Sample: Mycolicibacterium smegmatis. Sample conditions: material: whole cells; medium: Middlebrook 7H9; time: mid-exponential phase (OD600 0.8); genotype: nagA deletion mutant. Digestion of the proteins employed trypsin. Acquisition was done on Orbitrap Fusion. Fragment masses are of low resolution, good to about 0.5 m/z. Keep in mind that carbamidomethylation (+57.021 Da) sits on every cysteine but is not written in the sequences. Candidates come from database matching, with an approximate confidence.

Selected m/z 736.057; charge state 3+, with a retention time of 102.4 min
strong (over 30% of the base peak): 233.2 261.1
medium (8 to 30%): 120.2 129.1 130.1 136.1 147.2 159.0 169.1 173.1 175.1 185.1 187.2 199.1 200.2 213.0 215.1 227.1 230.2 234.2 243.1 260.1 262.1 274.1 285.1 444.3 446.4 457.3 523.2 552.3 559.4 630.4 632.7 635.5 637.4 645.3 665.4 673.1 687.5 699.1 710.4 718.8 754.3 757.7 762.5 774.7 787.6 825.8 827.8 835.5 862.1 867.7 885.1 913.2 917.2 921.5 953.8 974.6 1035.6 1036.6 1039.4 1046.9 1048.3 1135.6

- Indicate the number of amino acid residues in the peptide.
  The peptide is 20 residues long.

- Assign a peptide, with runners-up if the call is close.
  IFIVDEAHM(ox)VTTAGFNALLK, 99%

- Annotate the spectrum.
  y_1 at 147.2 | y_2 at 260.1 | y_3^2 at 187.2 | y_4 at 444.3 | y_7 at 762.5 | y_10 at 1035.6 | y_16^2 at 867.7 | y_17^2 at 917.2 | b_2 at 261.1 | b_12^2 at 687.5 | y_1-H2O at 129.1 | a_2 at 233.2 | b_2-H2O or y_2-NH3 at 243.1 | imm F at 120.2